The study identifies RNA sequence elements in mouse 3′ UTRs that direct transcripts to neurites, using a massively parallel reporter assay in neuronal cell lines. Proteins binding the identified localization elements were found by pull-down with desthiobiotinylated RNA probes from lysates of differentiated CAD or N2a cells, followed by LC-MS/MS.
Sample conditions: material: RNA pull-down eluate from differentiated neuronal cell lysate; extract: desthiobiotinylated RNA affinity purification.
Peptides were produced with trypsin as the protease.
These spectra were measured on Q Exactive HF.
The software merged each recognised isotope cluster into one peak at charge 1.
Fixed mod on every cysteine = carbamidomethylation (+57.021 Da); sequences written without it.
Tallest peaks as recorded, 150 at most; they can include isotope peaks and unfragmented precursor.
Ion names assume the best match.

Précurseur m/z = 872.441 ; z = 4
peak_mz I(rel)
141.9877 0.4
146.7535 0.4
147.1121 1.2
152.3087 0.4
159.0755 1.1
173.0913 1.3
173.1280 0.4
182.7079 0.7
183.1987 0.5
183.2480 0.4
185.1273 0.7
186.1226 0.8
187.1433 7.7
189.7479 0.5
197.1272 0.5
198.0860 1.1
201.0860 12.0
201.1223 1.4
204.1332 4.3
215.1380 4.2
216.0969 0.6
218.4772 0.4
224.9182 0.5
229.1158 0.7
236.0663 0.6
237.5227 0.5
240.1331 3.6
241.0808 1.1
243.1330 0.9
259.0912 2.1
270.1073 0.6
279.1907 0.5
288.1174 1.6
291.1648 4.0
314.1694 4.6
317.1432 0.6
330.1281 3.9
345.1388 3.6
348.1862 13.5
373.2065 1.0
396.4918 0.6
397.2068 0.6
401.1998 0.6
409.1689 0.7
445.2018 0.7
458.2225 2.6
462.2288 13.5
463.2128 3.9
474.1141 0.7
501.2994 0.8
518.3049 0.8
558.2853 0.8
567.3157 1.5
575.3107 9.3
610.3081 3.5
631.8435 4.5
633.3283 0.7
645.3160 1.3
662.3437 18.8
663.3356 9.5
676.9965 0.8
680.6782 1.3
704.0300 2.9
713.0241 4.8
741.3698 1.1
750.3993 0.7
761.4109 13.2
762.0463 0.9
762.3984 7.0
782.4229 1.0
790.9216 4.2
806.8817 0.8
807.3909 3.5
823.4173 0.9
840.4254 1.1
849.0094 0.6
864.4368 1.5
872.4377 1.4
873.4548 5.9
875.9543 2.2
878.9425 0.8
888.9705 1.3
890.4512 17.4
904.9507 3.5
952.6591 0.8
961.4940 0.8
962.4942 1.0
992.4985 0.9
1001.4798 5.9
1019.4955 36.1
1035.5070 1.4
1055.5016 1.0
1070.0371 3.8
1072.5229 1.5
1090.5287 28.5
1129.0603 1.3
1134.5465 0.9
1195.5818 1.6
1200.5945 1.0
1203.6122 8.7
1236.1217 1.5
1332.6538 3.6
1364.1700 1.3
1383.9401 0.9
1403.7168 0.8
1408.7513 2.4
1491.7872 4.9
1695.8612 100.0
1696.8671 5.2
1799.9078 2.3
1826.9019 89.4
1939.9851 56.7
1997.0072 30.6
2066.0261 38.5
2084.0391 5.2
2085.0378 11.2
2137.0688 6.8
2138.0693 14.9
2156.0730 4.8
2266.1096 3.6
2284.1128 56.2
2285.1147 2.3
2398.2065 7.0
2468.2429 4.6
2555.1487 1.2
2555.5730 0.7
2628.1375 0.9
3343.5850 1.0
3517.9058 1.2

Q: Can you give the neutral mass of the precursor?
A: 3485.735 Da, found by subtracting 1.00728 from the m/z and multiplying the difference by 4.

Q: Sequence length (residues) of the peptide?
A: 34 residues long.

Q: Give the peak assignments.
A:
147.1121 → y1
159.0755 → int(GT)
173.0913 → int(TA)
173.1280 → int(SL-CO)
185.1273 → int(LA)
186.1226 → y2-H2O
187.1433 → a2
197.1272 → b2-H2O
198.0860 → int(GSA-H2O)
201.0860 → int(AE)
201.1223 → int(SL)
204.1332 → y2
215.1380 → b2
216.0969 → int(GSA)
229.1158 → int(ID)
241.0808 → int(EE-H2O)
243.1330 → int(EL)
259.0912 → int(EE)
270.1073 → int(TAD-H2O)
288.1174 → int(TAD)
291.1648 → y3
314.1694 → int(AEL)
330.1281 → int(AEE)
345.1388 → int(GSAE)
348.1862 → y4
373.2065 → b4
401.1998 → int(SAEL)
445.2018 → y5-NH3
462.2288 → y5
501.2994 → b5
518.3049 → int(PVAHI)
558.2853 → y6-NH3
567.3157 → b11 2+
575.3107 → y6
633.3283 → int(PVAHID)
645.3160 → y7-NH3
662.3437 → y7
761.4109 → y8
762.0463 → b22 3+
790.9216 → b15 2+
823.4173 → b24 3+
872.4377 → parent 4+
890.4512 → y9
904.9507 → b17-H2O 2+
961.4940 → b18-H2O 2+
1001.4798 → y10-H2O
1019.4955 → y10
1072.5229 → y31 3+
1090.5287 → y11
1203.6122 → y12
1332.6538 → y13
1408.7513 → b13
1491.7872 → b14-H2O
1695.8612 → b16
1696.8671 → b16 13C
1826.9019 → b17
1939.9851 → b18
1997.0072 → b19
2066.0261 → b20-H2O
2084.0391 → b20
2085.0378 → b20 13C
2137.0688 → b21-H2O
2138.0693 → b21-H2O 13C
2266.1096 → b22-H2O
2284.1128 → b22
2285.1147 → b22 13C
2468.2429 → b24

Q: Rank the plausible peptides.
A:
1. TIGTKPVAHIDQFTADMLGSAELAEEVSLNGSGK 0.99

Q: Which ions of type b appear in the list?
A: b2, b4, b5, b11, b13, b15, b16, b17, b18, b19, b20, b22 and b24.

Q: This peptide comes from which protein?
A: T-complex protein 1 subunit delta (Cct4, P80315), residues 339 to 372.

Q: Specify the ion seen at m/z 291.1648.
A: For m/z 291.1648, the assignment is y3: the last 3 residues (SGK), charge 1+.

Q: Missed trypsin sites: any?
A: None were missed.